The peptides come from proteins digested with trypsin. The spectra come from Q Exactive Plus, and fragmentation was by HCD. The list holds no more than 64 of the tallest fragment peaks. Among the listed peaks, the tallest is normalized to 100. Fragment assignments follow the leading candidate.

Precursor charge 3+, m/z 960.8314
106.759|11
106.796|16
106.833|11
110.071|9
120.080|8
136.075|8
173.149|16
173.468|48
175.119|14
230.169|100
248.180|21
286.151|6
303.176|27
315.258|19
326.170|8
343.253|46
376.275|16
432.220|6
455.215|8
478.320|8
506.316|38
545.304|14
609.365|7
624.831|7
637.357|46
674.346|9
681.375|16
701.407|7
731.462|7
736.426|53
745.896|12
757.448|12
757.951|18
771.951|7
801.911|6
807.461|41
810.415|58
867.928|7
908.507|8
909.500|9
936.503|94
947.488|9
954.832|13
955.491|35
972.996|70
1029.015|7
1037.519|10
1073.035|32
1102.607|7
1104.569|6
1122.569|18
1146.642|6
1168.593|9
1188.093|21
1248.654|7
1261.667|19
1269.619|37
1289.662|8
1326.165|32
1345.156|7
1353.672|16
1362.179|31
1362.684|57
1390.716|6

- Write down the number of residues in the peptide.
  Peptide length = 20 residues.

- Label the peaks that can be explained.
  y1 +R 175.119
y3 +AG 303.176
y4 +E 432.220
y5 +I 545.304
y8 +C[Carbamidomethyl]K[TMT6plex]E[Carbamidomethyl] 1248.654
y8++ 624.831
y9++ +L 681.375
y10++ +E 745.896
y11++ +E 810.415
y12++ +D 867.928
y14++ +PL 972.996
y15++ +E 1037.519
y16++ +A 1073.035
y17++ +V 1122.569
y18++ +M 1188.093
y19++ +Y 1269.619
b1 +[TMT6plex]-L 343.253
b2 +Y 506.316
b3 +M 637.357
b4 +V 736.426
b5 +A 807.461
b6 +E 936.503
b8 +PL 1146.642
b9 +D 1261.667
b10 +E 1390.716
b15++ 1168.593
b17++ +IE 1289.662
y3-NH3 286.151
a1 315.258
a2 478.320
a3 609.365
a6 908.507
precursor-H2O+++ 954.832
PLD internal 326.170
EPLD internal 455.215
immonium Y 136.075
whole tag 230.169

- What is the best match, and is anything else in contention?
  [TMT6plex]-LYMVAEPLDEELC[Carbamidomethyl]K[TMT6plex]E[Carbamidomethyl]IEAGR
Match confidence: 0.85

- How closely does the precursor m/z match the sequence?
  Theoretical m/z 960.8344; mass error -3.2 ppm.

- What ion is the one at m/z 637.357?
  m/z 637.357 is labelled b3, which refers to the first 3 residues (LYM), charge 1+.

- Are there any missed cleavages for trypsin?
  Yes; the enzyme missed 1, after K14.

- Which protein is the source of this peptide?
  Elongation factor 2 (CTHT_0033570, G0S5T7, Chaetomium thermophilum), residues 588 to 607.